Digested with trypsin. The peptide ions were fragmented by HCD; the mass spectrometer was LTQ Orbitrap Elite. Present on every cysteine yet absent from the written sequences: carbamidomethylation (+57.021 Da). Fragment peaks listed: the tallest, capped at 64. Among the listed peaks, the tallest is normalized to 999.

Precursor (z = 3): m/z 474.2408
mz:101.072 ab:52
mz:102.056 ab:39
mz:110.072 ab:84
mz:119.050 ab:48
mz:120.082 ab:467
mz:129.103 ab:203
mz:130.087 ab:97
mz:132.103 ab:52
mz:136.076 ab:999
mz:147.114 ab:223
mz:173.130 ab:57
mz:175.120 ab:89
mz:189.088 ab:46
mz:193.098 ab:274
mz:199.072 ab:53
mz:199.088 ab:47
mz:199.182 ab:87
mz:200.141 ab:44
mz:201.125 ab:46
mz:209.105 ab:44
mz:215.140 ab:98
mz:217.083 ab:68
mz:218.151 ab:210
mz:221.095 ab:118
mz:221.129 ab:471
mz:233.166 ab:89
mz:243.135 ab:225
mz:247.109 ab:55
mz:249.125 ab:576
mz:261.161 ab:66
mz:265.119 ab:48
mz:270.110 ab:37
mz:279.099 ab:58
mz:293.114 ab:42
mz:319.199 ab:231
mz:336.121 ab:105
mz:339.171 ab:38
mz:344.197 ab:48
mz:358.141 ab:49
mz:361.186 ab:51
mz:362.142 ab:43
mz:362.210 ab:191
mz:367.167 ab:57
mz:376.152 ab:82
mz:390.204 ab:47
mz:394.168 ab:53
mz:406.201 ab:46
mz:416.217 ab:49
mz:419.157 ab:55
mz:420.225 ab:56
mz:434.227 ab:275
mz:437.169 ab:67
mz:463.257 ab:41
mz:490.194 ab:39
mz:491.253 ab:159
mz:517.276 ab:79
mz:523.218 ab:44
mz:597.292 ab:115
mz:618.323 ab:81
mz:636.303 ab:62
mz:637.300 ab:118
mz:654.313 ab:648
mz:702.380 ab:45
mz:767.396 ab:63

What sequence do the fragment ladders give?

Precursor m/z = 474.2408, charge = 3+, neutral mass = 1419.701 Da.

y series | from C-terminus | start H2O + H+ (19.018):
y1 147.114: +128.096 = K
y2 218.151: +71.037 = A
y3 319.199: +101.048 = T
y4 434.227: +115.028 = D
y5 597.292: +163.065 = Y
Step from the last y ion to MH+: 823.42 = an unresolved gap

b ladder, starting at 1.007 for a proton, read from the N-terminus:
b2 249.125: +248.118 = a gap consistent with F + T
b3 362.210: +113.085 = L/I
b4 491.253: +129.043 = E
b5 654.313: +163.060 = Y
b6 767.396: +113.083 = L/I

b 767.396 plus y 597.292 differs from the neutral mass plus two protons by 57.03 = G

What the steps support is {248.118}LEYLGYDTAK; they leave the rest open. I and L are not distinguished.

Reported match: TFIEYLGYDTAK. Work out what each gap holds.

TF accounts for the 248.118 gap (calc. 248.116).
The peptide's calculated mass is 1419.692 Da.

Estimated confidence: confident, 99%
Peak identities: 136.076 is immonium Y, 654.313 is b5, 249.125 is b2, 221.129 is a2, 120.082 is immonium F, 434.227 is y4, 193.098 is internal-GY-CO, 319.199 is y3, 243.135 is internal-IE, 147.114 is y1, 218.151 is y2, 129.103 is y1-H2O, 362.210 is b3, 491.253 is b4, 221.095 is internal-GY, 597.292 is y5, 336.121 is internal-GYD, 215.140 is internal-IE-CO, 130.087 is y1-NH3, 233.166 is internal-FI-CO, 217.083 is internal-DT, 437.169 is internal-GYDT, 261.161 is internal-FI, 767.396 is b6, 636.303 is b5-H2O, 279.099 is internal-YD, 199.072 is internal-DT-H2O, 416.217 is y4-H2O, 265.119 is internal-EY-CO, 344.197 is b3-H2O, 390.204 is internal-FIE, 406.201 is internal-IEY, 189.088 is internal-DT-CO, 201.125 is y2-NH3, 209.105 is y4-NH3++, 200.141 is y2-H2O, 293.114 is internal-EY, 463.257 is a4, 102.056 is immonium E